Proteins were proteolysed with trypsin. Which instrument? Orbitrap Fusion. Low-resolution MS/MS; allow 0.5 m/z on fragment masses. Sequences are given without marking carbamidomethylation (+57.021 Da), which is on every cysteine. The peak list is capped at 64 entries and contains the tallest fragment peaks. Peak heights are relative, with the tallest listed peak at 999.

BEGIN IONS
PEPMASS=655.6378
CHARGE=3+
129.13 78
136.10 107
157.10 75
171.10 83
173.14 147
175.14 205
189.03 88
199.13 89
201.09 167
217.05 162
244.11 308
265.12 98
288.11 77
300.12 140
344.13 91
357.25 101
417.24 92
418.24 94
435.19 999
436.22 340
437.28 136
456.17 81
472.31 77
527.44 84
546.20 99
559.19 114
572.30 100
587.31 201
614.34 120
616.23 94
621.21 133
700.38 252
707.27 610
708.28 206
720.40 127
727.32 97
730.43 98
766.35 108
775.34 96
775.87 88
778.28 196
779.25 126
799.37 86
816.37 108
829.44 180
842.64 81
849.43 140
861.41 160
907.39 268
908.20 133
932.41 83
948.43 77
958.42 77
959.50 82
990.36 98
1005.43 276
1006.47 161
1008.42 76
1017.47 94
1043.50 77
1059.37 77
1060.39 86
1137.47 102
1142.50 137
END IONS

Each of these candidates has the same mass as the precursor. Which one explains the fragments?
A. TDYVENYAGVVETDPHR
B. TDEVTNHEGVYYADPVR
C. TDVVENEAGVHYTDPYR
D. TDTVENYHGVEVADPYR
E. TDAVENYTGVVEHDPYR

D, namely TDTVENYHGVEVADPYR.

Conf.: 99%
Identified fragments: 136.10 is immonium Y, 157.10 is y1-H2O, 175.14 is y1, 189.03 is a2, 199.13 is b2-H2O, 217.05 is b2, 300.12 is b3-H2O, 417.24 is b4 or y3-H2O, 435.19 is y3, 436.22 is y3 iso1, 546.20 is b5, 559.19 is b10²⁺, 614.34 is b11-H2O²⁺, 621.21 is y5, 720.40 is y6, 775.34 is y13²⁺, 849.43 is y7, 932.41 is y16²⁺, 948.43 is y8, 1005.43 is y9, 1006.47 is y9 iso1, 1017.47 is b9, 1142.50 is y10